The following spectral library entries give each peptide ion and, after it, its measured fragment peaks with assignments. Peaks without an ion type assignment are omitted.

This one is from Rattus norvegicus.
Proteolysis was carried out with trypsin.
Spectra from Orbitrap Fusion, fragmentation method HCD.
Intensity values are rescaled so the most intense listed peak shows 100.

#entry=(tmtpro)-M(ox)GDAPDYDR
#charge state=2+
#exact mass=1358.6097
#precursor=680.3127
{136.076, 12%} immonium Y
{158.092, 8%} y1-NH3
{175.119, 100%} y1
{273.119, 9%} y2-NH3
{290.145, 4%} y2
{305.214, 9%} intact tag
{436.183, 6%} y3-NH3
{453.209, 76%} y3
{491.177, 9%} int(PDYD)
{551.210, 4%} y4-NH3
{560.299, 38%} b3-CH4SO
{624.299, 8%} b3
{631.337, 15%} b4-CH4SO
{648.262, 6%} y5-NH3
{648.312, 14%} p-CH4SO(2+)
{695.335, 6%} b4
{736.326, 63%} y6
{843.416, 12%} b6-CH4SO
{908.374, 4%} y8
Match confidence: 0.99